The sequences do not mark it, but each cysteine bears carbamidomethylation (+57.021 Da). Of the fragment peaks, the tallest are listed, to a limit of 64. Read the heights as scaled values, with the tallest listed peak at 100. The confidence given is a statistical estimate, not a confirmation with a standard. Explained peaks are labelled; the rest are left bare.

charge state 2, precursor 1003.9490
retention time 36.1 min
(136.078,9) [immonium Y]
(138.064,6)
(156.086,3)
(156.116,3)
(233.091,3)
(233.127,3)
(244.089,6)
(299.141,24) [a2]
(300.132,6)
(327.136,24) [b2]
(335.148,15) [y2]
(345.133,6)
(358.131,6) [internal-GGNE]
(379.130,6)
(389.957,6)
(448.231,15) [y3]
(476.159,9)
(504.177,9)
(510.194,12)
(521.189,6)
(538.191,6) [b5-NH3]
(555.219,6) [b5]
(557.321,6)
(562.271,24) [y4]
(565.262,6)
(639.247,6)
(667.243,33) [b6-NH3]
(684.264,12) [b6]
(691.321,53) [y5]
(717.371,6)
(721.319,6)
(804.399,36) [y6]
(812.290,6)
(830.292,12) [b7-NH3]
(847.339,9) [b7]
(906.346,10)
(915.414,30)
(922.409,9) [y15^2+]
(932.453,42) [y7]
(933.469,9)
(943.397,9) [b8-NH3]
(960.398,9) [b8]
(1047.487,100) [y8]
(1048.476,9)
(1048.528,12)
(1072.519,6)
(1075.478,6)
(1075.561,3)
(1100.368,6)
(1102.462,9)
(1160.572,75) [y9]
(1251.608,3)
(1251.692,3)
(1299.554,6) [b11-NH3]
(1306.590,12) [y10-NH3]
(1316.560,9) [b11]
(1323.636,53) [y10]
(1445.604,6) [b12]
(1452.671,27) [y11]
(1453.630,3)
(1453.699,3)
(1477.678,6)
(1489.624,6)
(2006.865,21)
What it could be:
  YYGGNEYIDQIENLCR | almost certain

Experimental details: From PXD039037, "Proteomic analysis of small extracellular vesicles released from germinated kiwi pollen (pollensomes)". The sample was sourced from Actinidia chinensis. EVs pelleted by ultracentrifugation (100000 g) from germination medium, lysed in RIPA, S-trap trypsin digestion, RP-HPLC (C18 microflow) on TripleTOF 6600+, data-dependent acquisition (Top 30). The sample: material: extracellular vesicles from pollen; treatment: germinated pollen; medium: germination medium (10% sucrose, boric acid, calcium nitrate). Digestion enzyme: trypsin. Measured on TripleTOF 6600.